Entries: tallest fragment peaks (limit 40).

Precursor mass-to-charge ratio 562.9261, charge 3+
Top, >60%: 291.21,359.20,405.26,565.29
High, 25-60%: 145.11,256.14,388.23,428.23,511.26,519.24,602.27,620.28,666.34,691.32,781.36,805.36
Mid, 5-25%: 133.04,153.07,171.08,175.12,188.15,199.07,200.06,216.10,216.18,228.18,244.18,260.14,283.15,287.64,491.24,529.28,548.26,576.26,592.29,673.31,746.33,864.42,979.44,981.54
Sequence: (itraq4)-VDC(cam)TANTN(deam)TC(cam)NK(itraq4), secure, 99%
PTMs: an iTRAQ 4-plex tag on the N-terminus, carbamidomethylation on C3, deamidation on N8, carbamidomethylation on C10 and an iTRAQ 4-plex tag on K12 | Formula: C60[13C]6H111N19[15N]2O26S2 | Monoisotopic mass: 1685.7593 Da | Precursor error: -1.6 ppm | Bonds covered: 11 of 11 | Protein: Protein disulfide-isomerase A3 (Pdia3, P27773) | Location: 83-94 | Organism: Mus musculus | Order taken from the database: none
Peak assignments: 291.21 is y_1+ | 405.26 is y_2+ | 565.29 is y_3+ | 283.15 is y_3++ | 666.34 is y_4+ | 781.36 is y_5+ | 244.18 is b_1+ | 359.20 is b_2+ | 519.24 is b_3+ | 620.28 is b_4+ | 691.32 is b_5+ | 805.36 is b_6+ | 388.23 is y_2-NH3+ | 548.26 is y_3-NH3+ | 576.26 is y_9-NH3++ | 602.27 is b_4-H2O+ | 673.31 is b_5-H2O+ | 216.18 is a_1+ | 491.24 is a_3+ | 592.29 is a_4+ | 216.10 is internal-NT | 133.04 is immonium C(cam) | 145.11 is cleaved tag

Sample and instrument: Sample from Mus musculus. The digesting enzyme was trypsin. Note that the instrument was Q Exactive.